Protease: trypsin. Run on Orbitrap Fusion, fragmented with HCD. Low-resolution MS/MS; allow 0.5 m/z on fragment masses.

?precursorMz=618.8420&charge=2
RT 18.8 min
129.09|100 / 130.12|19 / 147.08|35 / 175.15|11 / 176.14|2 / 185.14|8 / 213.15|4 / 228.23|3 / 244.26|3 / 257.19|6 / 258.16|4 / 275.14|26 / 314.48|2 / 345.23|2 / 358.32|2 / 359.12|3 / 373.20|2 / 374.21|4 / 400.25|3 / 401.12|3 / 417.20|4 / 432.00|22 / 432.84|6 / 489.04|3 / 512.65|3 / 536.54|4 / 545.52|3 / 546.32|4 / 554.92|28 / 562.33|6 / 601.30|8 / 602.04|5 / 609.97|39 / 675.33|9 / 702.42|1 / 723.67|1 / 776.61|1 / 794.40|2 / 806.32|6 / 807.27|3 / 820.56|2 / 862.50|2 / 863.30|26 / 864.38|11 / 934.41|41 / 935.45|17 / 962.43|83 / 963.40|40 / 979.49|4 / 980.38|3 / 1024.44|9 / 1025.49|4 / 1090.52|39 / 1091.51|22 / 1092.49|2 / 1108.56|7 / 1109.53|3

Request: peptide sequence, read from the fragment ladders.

The precursor sits at m/z 618.8420 with charge 2+, so the neutral mass is 1235.669 Da.

y ions: C-terminus first, starting mass water plus a proton (19.018):
y1 147.08: +128.06 = K/Q
y2 275.14: +128.06 = K/Q
y3 374.21: +99.07 = V
y5 562.33: +188.12 = maybe G + M, or S + T; order not shown
Last y ion to whole peptide (MH+): 674.35 = a stretch of undetermined residues

b series (read from the N-terminus; start 1.007, a proton):
b? 417.20: +416.19 = a stretch of undetermined residues
b? 546.32: +129.12 = E
b? 675.33: +129.01 = E
b? 806.32: +130.99 = M
b? 863.30: +56.98 = G
b? 962.43: +99.13 = V
b? 1090.52: +128.09 = K/Q
MH+ minus water minus the last b ion: 128.15 = K/Q

Reading, N- to C-terminus: [gap 416.19]EEMGV(K/Q)(K/Q) (unresolved stretches are given as masses).

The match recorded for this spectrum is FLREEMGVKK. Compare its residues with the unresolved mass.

- FLR: calculated 416.254, observed 416.19
The peptide's calculated mass is 1235.670 Da.

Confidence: 0.99
Ions assigned: y1 = 147.08, y2 = 275.14, y3 = 374.21, y5 = 562.33, b3 = 417.20, b4 = 546.32, b5 = 675.33, b6 = 806.32, b7 = 863.30, b8 = 962.43, b9 = 1090.52, y1-H2O = 129.09, y2-H2O = 257.19, b3-NH3 = 400.25, a8 = 934.41, precursor-H2O^2 = 609.97, b6 iso1 = 807.27, b7 iso1 = 864.38, b8 iso1 = 963.40, b9 iso1 = 1091.51